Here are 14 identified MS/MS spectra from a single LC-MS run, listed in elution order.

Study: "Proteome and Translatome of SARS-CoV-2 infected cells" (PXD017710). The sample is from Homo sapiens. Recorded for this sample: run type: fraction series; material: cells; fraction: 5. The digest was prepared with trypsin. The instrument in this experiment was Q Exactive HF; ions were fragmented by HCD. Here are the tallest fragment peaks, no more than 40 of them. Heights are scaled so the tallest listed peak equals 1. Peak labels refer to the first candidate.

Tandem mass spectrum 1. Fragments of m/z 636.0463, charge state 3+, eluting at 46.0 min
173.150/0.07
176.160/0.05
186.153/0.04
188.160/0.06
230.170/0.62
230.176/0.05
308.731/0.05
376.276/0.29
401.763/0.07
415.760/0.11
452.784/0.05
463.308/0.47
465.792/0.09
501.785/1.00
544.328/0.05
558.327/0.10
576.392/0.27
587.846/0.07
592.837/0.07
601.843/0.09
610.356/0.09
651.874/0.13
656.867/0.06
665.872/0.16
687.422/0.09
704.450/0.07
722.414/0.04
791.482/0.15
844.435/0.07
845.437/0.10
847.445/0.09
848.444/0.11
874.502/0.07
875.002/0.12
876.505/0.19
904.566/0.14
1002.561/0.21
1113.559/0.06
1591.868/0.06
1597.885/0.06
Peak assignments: y1 +K[TMT6plex] 376.276, y2 +S 463.308, y3 +L 576.392, y4 +Q 704.450, y5 +S 791.482, y6 +L 904.566, y6++ 452.784, b4++ 415.760, b6 +GD 1002.561, b6++ 501.785, b7++ +L 558.327, b8++ +S 601.843, b9++ +Q 665.872, b10++ +L 722.414, y4-NH3 687.422, b8-H2O++ 592.837, b9-H2O++ 656.867, int(K[TMT6plex]GE) 544.328, intact tag 230.170
Shortlist:
1) [TMT6plex]-GK[TMT6plex]GEGDLSQLSK[TMT6plex], 99%
Calculated monoisotopic mass: 1905.1140 Da

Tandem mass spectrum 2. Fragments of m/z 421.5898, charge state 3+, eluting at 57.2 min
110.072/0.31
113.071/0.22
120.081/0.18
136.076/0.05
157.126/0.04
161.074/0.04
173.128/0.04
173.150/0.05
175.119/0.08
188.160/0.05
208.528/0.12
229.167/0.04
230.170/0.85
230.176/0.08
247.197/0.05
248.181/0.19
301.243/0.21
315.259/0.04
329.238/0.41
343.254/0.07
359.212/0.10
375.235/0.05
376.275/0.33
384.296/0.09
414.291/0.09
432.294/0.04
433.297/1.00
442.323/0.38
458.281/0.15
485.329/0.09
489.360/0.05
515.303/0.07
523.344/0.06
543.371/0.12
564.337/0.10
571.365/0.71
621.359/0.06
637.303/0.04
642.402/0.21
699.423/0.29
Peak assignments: y1 +K[TMT6plex] 376.275, y2 +G 433.297, y3 +M 564.337, y4 +G 621.359, b1 +[TMT6plex]-V 329.238, b2 +L 442.323, b3 +E 571.365, b4 +A 642.402, b5 +G 699.423, a1 301.243, a3 543.371, intact tag 230.170
Shortlist:
1) [TMT6plex]-VLEAGMGK[TMT6plex], 95%
Calculated monoisotopic mass: 1261.7470 Da

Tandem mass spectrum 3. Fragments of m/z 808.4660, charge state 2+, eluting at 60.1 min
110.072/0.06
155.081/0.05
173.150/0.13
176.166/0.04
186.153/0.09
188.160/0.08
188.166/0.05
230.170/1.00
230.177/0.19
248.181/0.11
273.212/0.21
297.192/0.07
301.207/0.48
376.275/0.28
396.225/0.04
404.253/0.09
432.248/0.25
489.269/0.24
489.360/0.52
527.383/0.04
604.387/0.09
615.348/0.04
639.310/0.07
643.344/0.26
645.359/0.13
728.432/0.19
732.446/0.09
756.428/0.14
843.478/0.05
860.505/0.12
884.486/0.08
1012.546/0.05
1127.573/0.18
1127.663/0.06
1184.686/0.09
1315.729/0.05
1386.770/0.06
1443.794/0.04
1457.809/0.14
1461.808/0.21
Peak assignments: y1 +K[TMT6plex] 376.275, y2 +I 489.360, y3 +D 604.387, y4 +Q 732.446, y5 +Q 860.505, y8 +PGI 1127.663, y9 +G 1184.686, y10 +M 1315.729, b1 +[TMT6plex]-A 301.207, b2 +M 432.248, b3 +G 489.269, b5 +PG 643.344, b6 +I 756.428, b7 +Q 884.486, b8 +Q 1012.546, b9 +D 1127.573, y5-NH3 843.478, a1 273.212, a2 404.253, a5 615.348, a6 728.432, int(GP) 155.081, int(PGIQ) 396.225, int(PGIQQD) 639.310, intact tag 230.170
Shortlist:
1) [TMT6plex]-AMGPGIQQDIK[TMT6plex], 99%
Calculated monoisotopic mass: 1614.9169 Da

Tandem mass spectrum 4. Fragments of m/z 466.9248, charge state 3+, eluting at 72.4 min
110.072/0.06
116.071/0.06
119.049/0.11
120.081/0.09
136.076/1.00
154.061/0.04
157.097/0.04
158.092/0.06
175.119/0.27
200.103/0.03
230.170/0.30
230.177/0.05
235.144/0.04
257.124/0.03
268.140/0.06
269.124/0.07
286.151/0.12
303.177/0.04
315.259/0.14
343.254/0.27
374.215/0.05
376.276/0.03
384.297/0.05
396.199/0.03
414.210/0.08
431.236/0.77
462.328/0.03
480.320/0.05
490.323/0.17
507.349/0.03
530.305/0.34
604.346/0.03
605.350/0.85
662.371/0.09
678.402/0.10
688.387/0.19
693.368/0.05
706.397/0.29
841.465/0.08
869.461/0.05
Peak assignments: y1 +R 175.119, y2 +Q 303.177, y3 +A 374.215, y4 +G 431.236, y5 +V 530.305, y6 +Y 693.368, b1 +[TMT6plex]-I 343.254, b2 +F 490.323, b3 +D 605.350, b4 +T 706.397, b5 +Y 869.461, y1-NH3 158.092, y2-NH3 286.151, y4-NH3 414.210, b4-H2O 688.387, a1 315.259, a2 462.328, a4 678.402, a5 841.465, int(VG) 157.097, int(AQ) 200.103, int(GAQ) 257.124, immonium F 120.081, immonium Y 136.076, intact tag 230.170
Shortlist:
1) [TMT6plex]-IFDTYVGAQR, 99%
Calculated monoisotopic mass: 1397.7506 Da

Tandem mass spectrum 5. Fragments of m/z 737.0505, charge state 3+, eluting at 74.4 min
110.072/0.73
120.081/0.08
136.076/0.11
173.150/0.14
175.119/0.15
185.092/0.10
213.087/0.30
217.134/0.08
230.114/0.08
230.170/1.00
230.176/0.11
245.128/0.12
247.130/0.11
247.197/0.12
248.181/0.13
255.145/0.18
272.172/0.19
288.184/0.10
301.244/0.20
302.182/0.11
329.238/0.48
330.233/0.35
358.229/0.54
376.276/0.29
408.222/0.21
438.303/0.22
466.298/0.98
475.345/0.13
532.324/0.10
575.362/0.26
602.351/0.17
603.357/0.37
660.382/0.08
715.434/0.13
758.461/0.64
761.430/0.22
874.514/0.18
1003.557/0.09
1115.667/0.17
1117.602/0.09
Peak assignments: y1 +R 175.119, y2 +P 272.172, y4 +FL 532.324, y5 +Q 660.382, y6 +T 761.430, y7 +L 874.514, y8 +E 1003.557, y9 +N 1117.602, b1 +[TMT6plex]-V 329.238, b2 +H 466.298, b3 +H 603.357, b3++ 302.182, b5++ +PD 408.222, y2-NH3 255.145, a1 301.244, a2 438.303, a3 575.362, int(PD-CO) 185.092, int(PD) 213.087, int(TQ) 230.114, immonium H 110.072, immonium F 120.081, immonium Y 136.076, intact tag 230.170
Shortlist:
1) [TMT6plex]-VHHPDYNNELTQFLPR, 99%
Calculated monoisotopic mass: 2208.1279 Da
Probably mixed in: [TMT6plex]-QPFLPGEVK[TMT6plex], charge 2, m/z 736.95; its peaks: y1 376.276, y2 475.345, b3 602.351, b4 715.434, y5 758.461, y8 1115.667

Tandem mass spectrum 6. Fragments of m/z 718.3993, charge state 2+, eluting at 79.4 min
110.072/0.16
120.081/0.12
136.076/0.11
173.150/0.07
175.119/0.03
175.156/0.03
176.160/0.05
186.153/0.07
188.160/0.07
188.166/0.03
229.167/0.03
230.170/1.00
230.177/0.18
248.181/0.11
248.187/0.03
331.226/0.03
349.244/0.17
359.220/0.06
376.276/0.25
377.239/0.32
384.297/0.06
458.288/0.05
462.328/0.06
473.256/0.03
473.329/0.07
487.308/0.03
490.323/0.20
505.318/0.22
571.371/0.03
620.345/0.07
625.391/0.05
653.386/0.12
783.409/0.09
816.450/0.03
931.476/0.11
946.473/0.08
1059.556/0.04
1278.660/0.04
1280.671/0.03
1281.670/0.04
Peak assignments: y1 +K[TMT6plex] 376.276, y2 +E 505.318, y3 +D 620.345, y4 +Y 783.409, y5 +Y 946.473, y6 +L 1059.556, b1 +[TMT6plex]-F 377.239, b2 +L 490.323, b3 +Y 653.386, b4 +Y 816.450, b5 +D 931.476, y2-H2O 487.308, a1 349.244, a2 462.328, a3 625.391, immonium F 120.081, immonium Y 136.076, intact tag 230.170
Shortlist:
1) [TMT6plex]-FLYYDEK[TMT6plex], 99%
Calculated monoisotopic mass: 1434.7801 Da

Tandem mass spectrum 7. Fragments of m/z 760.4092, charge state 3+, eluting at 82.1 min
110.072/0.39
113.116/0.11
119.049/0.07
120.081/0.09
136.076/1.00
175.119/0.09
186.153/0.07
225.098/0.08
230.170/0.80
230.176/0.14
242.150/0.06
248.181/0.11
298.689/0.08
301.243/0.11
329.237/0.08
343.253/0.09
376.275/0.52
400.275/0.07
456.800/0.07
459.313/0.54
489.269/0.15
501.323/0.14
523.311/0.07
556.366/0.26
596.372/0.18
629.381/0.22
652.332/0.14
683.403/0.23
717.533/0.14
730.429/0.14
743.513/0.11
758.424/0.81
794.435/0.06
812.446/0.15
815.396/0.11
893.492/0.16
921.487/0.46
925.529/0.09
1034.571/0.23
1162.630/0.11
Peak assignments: y1 +K[TMT6plex] 376.275, y2 +M[Oxidation] 523.311, b1 +[TMT6plex]-L 343.253, b2 +G 400.275, b3 +T 501.323, b4 +Q 629.381, b5 +E 758.424, b6 +Y 921.487, b7 +L 1034.571, b8 +Q 1162.630, y2-CH4SO 459.313, y3-CH4SO 596.372, y4-CH4SO 683.403, y5-CH4SO 812.446, y6-CH4SO 925.529, a5 730.429, a6 893.492, int(SH) 225.098, int(LQ) 242.150, immonium H 110.072, immonium Y 136.076, intact tag 230.170
Shortlist:
1) [TMT6plex]-LGTQEYLQQLESHM[Oxidation]K[TMT6plex], 99%
Calculated monoisotopic mass: 2278.2033 Da

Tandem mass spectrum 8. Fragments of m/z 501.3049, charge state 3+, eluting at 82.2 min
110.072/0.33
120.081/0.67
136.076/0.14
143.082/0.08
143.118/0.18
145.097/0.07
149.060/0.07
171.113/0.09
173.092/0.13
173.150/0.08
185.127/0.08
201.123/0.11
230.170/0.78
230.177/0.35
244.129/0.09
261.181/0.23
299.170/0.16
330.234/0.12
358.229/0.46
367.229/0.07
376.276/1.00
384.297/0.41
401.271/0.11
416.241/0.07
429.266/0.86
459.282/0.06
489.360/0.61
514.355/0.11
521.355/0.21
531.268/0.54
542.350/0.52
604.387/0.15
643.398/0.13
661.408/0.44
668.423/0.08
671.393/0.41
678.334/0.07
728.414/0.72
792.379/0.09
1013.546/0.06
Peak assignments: y1 +K[TMT6plex] 376.276, y2 +L 489.360, y3 +D 604.387, y4 +G 661.408, b1 +[TMT6plex]-Q 358.229, b2 +A 429.266, b3 +L 542.350, b4 +E 671.393, b5 +G 728.414, b8 +LGD 1013.546, y4-H2O 643.398, a1 330.234, a2 401.271, a3 514.355, int(GL-CO) 143.118, int(GL) 171.113, int(AL) 185.127, intact tag 230.170
Shortlist:
1) [TMT6plex]-QALEGLGDLK[TMT6plex], 99%
Calculated monoisotopic mass: 1500.8917 Da

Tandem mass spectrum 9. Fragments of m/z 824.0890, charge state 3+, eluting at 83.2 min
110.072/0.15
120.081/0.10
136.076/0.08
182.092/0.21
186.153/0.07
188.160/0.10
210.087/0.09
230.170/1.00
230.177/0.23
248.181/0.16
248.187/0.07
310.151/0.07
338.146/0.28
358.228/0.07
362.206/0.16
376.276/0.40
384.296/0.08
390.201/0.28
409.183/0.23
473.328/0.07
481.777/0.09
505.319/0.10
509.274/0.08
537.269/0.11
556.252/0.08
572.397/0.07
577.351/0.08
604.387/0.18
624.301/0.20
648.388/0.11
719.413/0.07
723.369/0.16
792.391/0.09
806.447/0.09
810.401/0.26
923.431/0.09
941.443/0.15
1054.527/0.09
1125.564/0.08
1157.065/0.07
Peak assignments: y1 +K[TMT6plex] 376.276, y2 +E 505.319, y3 +V 604.387, y4 +D 719.413, y5 +S 806.447, y6++ +R 481.777, b1 +[TMT6plex]-C[Carbamidomethyl] 390.201, b2 +F 537.269, b3 +S 624.301, b4 +V 723.369, b5 +S 810.401, b6 +M 941.443, b7 +L 1054.527, b8 +A 1125.564, b5-H2O 792.391, b6-H2O 923.431, a1 362.206, a2 509.274, immonium F 120.081, intact tag 230.170
Shortlist:
1) [TMT6plex]-C[Carbamidomethyl]FSVSMLAGPNDRSDVEK[TMT6plex], 99%
Calculated monoisotopic mass: 2469.2398 Da

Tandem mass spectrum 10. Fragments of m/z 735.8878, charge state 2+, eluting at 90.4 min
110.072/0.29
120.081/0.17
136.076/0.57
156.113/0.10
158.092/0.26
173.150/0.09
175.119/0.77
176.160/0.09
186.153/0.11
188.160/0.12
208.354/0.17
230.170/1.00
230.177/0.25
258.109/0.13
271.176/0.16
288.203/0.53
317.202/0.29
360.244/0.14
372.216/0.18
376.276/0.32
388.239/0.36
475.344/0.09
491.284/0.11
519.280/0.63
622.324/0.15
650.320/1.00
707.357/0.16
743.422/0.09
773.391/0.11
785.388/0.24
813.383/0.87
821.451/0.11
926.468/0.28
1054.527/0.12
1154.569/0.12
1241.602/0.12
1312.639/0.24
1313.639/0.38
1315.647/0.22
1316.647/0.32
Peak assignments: y1 +R 175.119, y2 +L 288.203, y6 821.451, y9 +AMM 1154.569, b1 +[TMT6plex]-S 317.202, b2 +A 388.239, b3 +M 519.280, b4 +M 650.320, b5 +Y 813.383, b6 +I 926.468, b7 +Q 1054.527, y1-NH3 158.092, y2-NH3 271.176, a2 360.244, a3 491.284, a4 622.324, a5 785.388, int(QE) 258.109, immonium Y 136.076, intact tag 230.170
Shortlist:
1) [TMT6plex]-SAMMYIQELR, 99%
Calculated monoisotopic mass: 1469.7573 Da

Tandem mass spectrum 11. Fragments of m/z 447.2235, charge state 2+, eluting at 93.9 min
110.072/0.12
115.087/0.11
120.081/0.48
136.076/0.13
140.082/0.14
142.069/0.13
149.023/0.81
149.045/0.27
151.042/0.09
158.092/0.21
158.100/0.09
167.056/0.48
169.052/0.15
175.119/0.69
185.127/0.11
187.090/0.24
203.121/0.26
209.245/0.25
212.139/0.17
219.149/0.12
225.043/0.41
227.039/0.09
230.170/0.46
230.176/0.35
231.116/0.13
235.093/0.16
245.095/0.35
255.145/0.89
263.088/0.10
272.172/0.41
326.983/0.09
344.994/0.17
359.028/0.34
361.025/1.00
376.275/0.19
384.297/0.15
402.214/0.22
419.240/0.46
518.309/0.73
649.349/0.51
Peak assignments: y1 +R 175.119, y2 +P 272.172, y3 +F 419.240, y4 +V 518.309, y5 +M 649.349, b2 +[Acetyl]-AM 245.095, y1-NH3 158.092, y2-NH3 255.145, y3-NH3 402.214, int(MV-CO) 203.121, int(MV) 231.116, int(MM-CO) 235.093, int(MM) 263.088, immonium F 120.081
Shortlist:
1) [Acetyl]-AMMVFPR, 99%
Calculated monoisotopic mass: 892.4299 Da

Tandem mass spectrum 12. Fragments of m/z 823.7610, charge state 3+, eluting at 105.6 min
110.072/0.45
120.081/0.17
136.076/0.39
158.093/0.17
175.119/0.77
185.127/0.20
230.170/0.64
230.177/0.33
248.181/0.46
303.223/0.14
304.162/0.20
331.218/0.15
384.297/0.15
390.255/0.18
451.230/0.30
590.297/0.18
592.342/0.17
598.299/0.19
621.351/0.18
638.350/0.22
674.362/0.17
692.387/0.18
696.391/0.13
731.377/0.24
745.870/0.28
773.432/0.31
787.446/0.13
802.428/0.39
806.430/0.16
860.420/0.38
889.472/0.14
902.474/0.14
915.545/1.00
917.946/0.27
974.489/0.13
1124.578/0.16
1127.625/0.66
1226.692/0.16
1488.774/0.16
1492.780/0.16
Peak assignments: y1 +R 175.119, y9 915.545, y11 +PD 1127.625, y12 +V 1226.692, y14++ +YR 773.432, y16++ +EE 902.474, b1 +[TMT6plex]-T 331.218, y1-NH3 158.093, b5-CH4SO 731.377, b6-CH4SO 860.420, a1 303.223, a2 390.255, precursor-CH4SO+++ 802.428, immonium Y 136.076, intact tag 230.170
Shortlist:
1) [TMT6plex]-TSM[Oxidation]TEEYRVPDGMVGLIIGR, 90%
Calculated monoisotopic mass: 2468.2606 Da

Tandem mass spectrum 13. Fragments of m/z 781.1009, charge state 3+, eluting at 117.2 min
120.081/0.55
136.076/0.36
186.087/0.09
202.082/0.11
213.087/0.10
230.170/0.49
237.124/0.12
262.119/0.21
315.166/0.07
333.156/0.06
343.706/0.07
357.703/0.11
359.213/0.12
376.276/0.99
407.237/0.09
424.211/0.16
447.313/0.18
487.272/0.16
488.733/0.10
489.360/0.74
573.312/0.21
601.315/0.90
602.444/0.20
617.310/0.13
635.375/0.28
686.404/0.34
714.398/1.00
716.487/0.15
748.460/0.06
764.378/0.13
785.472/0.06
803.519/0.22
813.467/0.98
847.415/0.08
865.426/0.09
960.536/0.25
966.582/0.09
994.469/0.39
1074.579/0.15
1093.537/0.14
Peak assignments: y1 +K[TMT6plex] 376.276, y2 +I 489.360, y3 +L 602.444, y4 +N 716.487, y5 +S 803.519, y6 +Y 966.582, b1 +[TMT6plex]-E 359.213, b2 +Q 487.272, b3 +N 601.315, b4 +I 714.398, b5 +V 813.467, b6 +F 960.536, b7 +N 1074.579, a4 686.404, a5 785.472, int(NA) 186.087, int(SN) 202.082, int(FN) 262.119, int(SNL) 315.166, int(FNA) 333.156, immonium F 120.081, immonium Y 136.076, intact tag 230.170
Shortlist:
1) [TMT6plex]-EQNIVFNAETYSNLIK[TMT6plex], 99%
Calculated monoisotopic mass: 2340.2731 Da
Probably mixed in: [TMT6plex]-DQGSFTEVVSISNLGMAK[TMT6plex], charge 3, m/z 781.09; its peaks: y2 447.313, b4 617.310, y4 635.375, y5 748.460, b5 764.378, b6 865.426, b7 994.469, b8 1093.537

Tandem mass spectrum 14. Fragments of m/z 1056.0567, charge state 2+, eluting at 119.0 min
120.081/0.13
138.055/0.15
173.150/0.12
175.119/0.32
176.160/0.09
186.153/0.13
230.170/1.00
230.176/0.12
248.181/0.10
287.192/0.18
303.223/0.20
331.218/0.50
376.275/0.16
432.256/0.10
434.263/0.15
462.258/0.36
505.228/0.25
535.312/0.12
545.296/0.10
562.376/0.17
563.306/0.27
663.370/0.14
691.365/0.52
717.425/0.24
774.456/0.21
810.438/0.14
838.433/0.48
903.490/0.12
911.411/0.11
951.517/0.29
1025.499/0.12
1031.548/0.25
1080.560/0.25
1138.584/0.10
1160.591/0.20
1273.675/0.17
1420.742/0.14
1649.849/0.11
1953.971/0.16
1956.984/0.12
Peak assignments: y1 +R 175.119, y4 +SVA 432.256, y7 +ATL 717.425, y9 +GE 903.490, y10 +Q 1031.548, y11 +E 1160.591, y12 +L 1273.675, y13 +F 1420.742, y15 +TQ 1649.849, b1 +[TMT6plex]-T 331.218, b2 +M 462.258, b3 +T 563.306, b4 +Q 691.365, b5 +F 838.433, b6 +L 951.517, b7 +E 1080.560, b3-H2O 545.296, a1 303.223, a2 434.263, a3 535.312, a4 663.370, a5 810.438, immonium F 120.081, intact tag 230.170
Shortlist:
1) [TMT6plex]-TMTQFLEQGEATLSVAR, 99%
Calculated monoisotopic mass: 2110.0931 Da